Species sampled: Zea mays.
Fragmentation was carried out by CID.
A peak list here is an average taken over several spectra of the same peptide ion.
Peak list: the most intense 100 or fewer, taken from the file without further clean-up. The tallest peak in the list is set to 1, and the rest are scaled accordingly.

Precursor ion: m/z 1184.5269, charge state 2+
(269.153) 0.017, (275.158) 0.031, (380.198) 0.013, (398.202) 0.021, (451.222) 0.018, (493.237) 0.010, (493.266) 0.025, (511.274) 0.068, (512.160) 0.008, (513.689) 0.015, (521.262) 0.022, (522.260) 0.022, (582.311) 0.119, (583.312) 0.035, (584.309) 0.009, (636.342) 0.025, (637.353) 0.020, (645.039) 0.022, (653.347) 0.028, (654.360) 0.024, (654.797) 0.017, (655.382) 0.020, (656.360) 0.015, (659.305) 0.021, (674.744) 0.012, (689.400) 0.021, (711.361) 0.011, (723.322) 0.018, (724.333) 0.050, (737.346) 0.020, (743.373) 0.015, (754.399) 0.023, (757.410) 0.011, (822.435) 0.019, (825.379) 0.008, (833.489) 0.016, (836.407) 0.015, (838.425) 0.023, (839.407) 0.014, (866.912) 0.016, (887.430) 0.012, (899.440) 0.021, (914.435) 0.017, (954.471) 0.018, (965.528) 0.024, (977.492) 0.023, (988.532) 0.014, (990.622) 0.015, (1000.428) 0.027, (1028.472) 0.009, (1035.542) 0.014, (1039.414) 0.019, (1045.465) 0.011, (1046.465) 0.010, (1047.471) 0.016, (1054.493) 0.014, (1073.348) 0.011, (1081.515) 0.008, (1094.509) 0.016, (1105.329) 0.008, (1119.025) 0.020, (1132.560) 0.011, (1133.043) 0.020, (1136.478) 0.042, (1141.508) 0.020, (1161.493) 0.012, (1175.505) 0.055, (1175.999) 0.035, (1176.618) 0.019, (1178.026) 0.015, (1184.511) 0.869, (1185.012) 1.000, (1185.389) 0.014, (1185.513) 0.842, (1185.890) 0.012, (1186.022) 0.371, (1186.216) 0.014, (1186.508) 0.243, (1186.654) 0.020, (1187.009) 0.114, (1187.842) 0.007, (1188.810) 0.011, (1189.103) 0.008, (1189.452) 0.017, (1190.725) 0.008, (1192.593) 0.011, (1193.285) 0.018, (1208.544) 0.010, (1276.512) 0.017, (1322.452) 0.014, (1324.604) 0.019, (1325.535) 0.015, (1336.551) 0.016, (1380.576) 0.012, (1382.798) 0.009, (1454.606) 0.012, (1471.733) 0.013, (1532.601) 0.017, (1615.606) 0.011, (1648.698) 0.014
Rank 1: PAQTLAATC(cam)MDDQELTESMQK [0.99]
Mods: carbamidomethylation on C9
Elemental formula: C95H158N26O38S3
Explained intensity: 72%
Explained peaks: 269.153 is a3; 275.158 is y2; 380.198 is b4-H2O; 398.202 is b4; 493.237 is y4; 493.266 is b5-H2O; 511.274 is b5; 582.311 is b6; 583.312 is b6 isotope; 584.309 is b6 2nd isotope; 636.342 is b7-NH3; 637.353 is b7-NH3 isotope; 653.347 is b7; 654.360 is b7 isotope; 723.322 is y6; 737.346 is b8-NH3; 754.399 is b8; 836.407 is y7; 914.435 is b9; 1028.472 is b10-NH3; 1045.465 is b10; 1046.465 is b10 isotope; 1175.505 is precursor-H2O++; 1175.999 is precursor-H2O++ isotope; 1184.511 is precursor++; 1185.012 is precursor++ isotope; 1185.513 is precursor++ 2nd isotope; 1186.022 is precursor++ 3rd isotope; 1208.544 is y10; 1454.606 is y12; 1532.601 is b14